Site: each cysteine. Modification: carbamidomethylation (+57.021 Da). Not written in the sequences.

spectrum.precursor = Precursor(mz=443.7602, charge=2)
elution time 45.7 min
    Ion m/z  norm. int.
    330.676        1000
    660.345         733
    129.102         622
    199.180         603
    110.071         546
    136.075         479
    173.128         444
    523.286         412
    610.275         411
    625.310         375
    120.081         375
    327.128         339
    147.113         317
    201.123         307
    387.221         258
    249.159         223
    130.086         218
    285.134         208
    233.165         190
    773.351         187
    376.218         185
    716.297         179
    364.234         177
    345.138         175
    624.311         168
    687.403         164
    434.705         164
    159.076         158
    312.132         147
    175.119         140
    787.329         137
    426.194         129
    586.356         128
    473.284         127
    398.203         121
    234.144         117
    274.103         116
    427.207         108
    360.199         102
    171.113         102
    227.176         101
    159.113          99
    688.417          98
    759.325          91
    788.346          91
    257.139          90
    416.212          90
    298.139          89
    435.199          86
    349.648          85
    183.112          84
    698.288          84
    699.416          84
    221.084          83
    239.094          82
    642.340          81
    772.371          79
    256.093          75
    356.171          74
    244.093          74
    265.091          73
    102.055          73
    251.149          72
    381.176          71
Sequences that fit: {"IIHFAASK": 0.99}
Mods: none; Theoretical neutral mass: 885.5072 Da; Precursor mass error: -1.6 ppm; Matched intensity: 45%; Observed mass: 885.506 Da
Fragment assignments:
* 330.68 = y6++
* 660.35 = y6
* 129.10 = y1-H2O
* 199.18 = a2
* 110.07 = imm(H)
* 523.29 = y5
* 120.08 = imm(F)
* 147.11 = y1
* 387.22 = y7++
* 130.09 = y1-NH3
* 376.22 = y4
* 364.23 = b3
* 234.14 = y2
* 427.21 = HFAA internal
* 227.18 = b2
* 642.34 = y6-H2O
* 356.17 = HFA internal

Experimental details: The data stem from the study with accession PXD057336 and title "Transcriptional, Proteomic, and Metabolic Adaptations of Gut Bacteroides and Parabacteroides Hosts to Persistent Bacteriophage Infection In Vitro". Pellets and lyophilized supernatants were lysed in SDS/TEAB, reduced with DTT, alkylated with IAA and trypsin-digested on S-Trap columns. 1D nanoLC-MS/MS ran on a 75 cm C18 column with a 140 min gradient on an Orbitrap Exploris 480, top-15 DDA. Digested with trypsin. Instrument: Orbitrap Exploris 480 (fragmentation by HCD).